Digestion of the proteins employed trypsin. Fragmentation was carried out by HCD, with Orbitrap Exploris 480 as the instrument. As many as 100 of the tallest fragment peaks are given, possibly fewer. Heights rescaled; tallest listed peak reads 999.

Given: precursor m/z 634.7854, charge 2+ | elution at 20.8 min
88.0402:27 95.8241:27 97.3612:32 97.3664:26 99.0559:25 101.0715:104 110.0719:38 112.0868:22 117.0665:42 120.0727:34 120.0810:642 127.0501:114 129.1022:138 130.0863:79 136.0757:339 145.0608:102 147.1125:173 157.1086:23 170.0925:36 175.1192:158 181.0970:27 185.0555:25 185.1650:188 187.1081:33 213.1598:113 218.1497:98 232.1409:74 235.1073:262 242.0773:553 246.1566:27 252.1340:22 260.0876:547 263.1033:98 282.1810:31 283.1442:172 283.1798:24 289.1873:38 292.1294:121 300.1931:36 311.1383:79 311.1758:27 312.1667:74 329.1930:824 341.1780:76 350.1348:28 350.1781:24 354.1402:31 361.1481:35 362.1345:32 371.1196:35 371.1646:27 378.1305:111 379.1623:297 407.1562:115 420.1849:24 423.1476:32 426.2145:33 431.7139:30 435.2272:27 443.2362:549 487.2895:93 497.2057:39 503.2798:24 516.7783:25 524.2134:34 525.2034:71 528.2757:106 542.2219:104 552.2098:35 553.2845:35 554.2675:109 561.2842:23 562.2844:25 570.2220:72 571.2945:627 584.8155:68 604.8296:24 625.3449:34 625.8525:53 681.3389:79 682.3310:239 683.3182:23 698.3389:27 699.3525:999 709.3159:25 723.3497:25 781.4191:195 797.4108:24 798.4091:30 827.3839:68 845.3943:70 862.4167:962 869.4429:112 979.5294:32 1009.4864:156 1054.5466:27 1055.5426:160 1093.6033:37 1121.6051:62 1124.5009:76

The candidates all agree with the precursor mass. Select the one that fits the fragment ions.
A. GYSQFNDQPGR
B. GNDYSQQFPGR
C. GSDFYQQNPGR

The peptide is GSDFYQQNPGR (C). Counting the matched b and y ions gives 3 for A, 3 for B and 14 for C.

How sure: near certain, 99%
Peak labels: 175.1192 is y(1), 232.1409 is y(2), 329.1930 is y(3), 443.2362 is y(4), 571.2945 is y(5), 699.3525 is y(6), 350.1781 is y(6)++, 862.4167 is y(7), 431.7139 is y(7)++, 1009.4864 is y(8), 145.0608 is b(2), 260.0876 is b(3), 407.1562 is b(4), 570.2220 is b(5), 157.1086 is y(1)-H2O, 312.1667 is y(3)-NH3, 554.2675 is y(5)-NH3, 682.3310 is y(6)-NH3, 845.3943 is y(7)-NH3, 127.0501 is b(2)-H2O, 242.0773 is b(3)-H2O, 552.2098 is b(5)-H2O, 117.0665 is a(2), 379.1623 is a(4), 542.2219 is a(5), 235.1073 is int. DF-CO, 263.1033 is int. DF, 283.1442 is int. FY-CO, 292.1294 is int. YQ, 311.1383 is int. FY, 350.1348 is int. SDF, 371.1646 is int. QQN, 420.1849 is int. YQQ, 88.0402 is imm D, 101.0715 is imm Q, 112.0868 is imm R-NH3, 120.0810 is imm F, 136.0757 is imm Y